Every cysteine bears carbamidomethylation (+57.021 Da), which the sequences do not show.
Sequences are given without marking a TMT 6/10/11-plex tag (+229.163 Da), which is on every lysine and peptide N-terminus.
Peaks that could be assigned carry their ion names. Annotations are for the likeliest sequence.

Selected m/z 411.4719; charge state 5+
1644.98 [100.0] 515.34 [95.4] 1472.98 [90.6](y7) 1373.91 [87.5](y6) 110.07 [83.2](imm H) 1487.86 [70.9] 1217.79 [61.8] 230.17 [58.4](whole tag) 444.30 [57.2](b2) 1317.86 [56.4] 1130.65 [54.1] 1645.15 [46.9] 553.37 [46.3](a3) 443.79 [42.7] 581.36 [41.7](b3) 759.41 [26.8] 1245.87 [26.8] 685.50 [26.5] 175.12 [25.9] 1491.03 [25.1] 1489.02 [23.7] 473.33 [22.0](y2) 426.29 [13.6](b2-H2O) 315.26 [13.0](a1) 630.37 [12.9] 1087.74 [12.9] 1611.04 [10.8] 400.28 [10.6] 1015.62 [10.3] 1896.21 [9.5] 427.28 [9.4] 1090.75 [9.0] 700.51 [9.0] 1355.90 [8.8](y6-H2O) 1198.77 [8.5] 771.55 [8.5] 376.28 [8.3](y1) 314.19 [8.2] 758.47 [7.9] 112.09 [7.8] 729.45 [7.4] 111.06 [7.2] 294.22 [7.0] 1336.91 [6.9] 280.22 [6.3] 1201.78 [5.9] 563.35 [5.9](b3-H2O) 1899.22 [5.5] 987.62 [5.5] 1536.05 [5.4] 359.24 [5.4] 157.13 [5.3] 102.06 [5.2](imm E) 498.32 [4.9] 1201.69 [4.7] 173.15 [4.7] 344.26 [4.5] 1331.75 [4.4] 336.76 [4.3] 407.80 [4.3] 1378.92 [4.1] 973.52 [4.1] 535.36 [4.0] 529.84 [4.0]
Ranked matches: {"ITHVEGKKPK": "99%"}
Modifications: only the fixed ones
Bond coverage: 5 of 9
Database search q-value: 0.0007
Source protein: PR domain zinc finger protein 2 (PRDM2, Q13029)
Residues: 1584-1593
Taxon: Homo sapiens

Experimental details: The sample was obtained from Homo sapiens. Experimental condition: strain: iPSC line with NKX2-1 GFP and SFTPC tdTomato reporters; material: iPSC-derived alveolar epithelial type 2 cells; genotype: doxycycline-inducible KRAS G12D in AAVS1; extract: whole proteome; tmt mix: doxycycline vs vehicle. Protein digestion was performed with trypsin. Instrument = Q Exactive HF-X. Multiply charged fragments may be listed at their singly charged m/z, since the data were charge-deconvoluted.